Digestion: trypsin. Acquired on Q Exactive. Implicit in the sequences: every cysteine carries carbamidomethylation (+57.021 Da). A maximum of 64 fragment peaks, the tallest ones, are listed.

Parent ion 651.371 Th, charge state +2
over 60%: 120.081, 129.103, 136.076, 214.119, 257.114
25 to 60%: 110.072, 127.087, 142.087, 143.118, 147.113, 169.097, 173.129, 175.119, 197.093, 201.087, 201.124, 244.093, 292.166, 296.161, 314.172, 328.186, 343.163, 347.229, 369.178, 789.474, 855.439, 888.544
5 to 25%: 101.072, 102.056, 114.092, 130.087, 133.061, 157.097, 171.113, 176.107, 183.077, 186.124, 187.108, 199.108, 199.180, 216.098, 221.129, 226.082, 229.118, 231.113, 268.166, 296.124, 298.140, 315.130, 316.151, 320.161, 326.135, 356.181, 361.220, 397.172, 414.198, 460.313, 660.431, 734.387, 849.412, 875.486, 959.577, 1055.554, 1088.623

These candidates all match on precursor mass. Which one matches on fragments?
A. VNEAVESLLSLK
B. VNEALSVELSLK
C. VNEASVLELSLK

Option A: VNEAVESLLSLK. Matched b and y ion counts: 11 for A, 9 for B and 9 for C.

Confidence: very strong, 99%
Ion assignments: 102.06 [immonium E]; 129.10 [y_1-H2O]; 130.09 [y_1-NH3]; 147.11 [y_1]; 186.12 [a_2]; 197.09 [b_2-NH3]; 214.12 [b_2]; 298.14 [int. VES-H2O]; 315.13 [int. NEA]; 316.15 [int. VES]; 326.14 [b_3-NH3]; 343.16 [b_3]; 347.23 [y_3]; 397.17 [b_4-NH3]; 414.20 [b_4]; 460.31 [y_4]; 660.43 [y_6]; 789.47 [y_7]; 888.54 [y_8]; 959.58 [y_9]; 1088.62 [y_10]